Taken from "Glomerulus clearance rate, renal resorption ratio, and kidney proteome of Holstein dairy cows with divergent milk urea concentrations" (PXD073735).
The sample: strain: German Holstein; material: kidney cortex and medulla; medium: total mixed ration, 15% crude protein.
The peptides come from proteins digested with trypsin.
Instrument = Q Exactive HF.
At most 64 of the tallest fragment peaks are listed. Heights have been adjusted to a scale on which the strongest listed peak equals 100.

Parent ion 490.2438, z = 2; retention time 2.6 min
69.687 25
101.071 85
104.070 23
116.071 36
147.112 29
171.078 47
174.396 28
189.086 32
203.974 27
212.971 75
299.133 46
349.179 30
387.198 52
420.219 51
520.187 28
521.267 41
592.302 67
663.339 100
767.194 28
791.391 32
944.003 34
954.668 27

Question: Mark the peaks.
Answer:
  349.179 y3 +SSR
  420.219 y4 +A
  521.267 y5 +T
  592.302 y6 +A
  663.339 y7 +A
  791.391 y8 +Q
  189.086 b2 +ST
  387.198 y8-H2O++
  171.078 b2-H2O
  299.133 b3-H2O
  101.071 Q immonium

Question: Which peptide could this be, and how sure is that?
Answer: STQAATASSR
Probability correct: 99%
Other possibilities: none